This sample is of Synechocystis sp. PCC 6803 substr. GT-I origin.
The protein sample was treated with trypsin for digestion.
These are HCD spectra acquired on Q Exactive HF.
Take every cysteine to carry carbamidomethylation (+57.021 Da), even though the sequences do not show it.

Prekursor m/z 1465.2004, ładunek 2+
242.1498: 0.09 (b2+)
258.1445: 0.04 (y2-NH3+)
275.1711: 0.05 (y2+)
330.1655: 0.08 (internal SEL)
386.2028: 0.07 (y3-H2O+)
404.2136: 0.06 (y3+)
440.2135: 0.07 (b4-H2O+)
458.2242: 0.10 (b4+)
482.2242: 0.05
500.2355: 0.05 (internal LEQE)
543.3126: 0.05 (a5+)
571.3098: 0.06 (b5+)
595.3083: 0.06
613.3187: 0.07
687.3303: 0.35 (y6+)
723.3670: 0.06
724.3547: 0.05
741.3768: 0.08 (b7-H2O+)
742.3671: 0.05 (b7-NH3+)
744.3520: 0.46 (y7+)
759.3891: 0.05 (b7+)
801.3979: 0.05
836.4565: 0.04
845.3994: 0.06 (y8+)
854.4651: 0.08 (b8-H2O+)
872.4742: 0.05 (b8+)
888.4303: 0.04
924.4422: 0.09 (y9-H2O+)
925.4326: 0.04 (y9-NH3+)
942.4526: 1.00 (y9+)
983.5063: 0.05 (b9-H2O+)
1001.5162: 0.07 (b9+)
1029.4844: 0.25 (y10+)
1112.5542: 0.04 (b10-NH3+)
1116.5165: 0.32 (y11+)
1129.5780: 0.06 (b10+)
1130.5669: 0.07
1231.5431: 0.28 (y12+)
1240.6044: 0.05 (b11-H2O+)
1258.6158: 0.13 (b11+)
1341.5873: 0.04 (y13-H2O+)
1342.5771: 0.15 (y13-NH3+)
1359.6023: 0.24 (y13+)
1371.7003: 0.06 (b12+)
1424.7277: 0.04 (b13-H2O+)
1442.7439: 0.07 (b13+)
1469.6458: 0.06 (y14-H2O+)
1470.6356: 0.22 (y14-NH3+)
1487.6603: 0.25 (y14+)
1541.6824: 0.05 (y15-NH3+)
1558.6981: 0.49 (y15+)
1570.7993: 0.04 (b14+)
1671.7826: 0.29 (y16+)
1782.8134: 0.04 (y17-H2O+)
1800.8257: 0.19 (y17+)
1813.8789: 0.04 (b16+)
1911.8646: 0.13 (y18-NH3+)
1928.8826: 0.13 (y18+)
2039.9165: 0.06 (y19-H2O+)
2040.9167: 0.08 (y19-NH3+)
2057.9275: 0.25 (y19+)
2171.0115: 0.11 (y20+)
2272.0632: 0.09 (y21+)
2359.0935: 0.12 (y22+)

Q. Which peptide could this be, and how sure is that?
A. LQSELSTLEQELAQQDSSPTGPGEEQK 99%

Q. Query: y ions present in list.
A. y2, y3, y6, y7, y8, y9, y10, y11, y12, y13, y14, y15, y16, y17, y18, y19, y20, y21 and y22.

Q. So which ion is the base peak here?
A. What appears at m/z 942.4526 is y9+, namely the last 9 residues (PTGPGEEQK), charge 1+.

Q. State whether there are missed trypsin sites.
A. None present.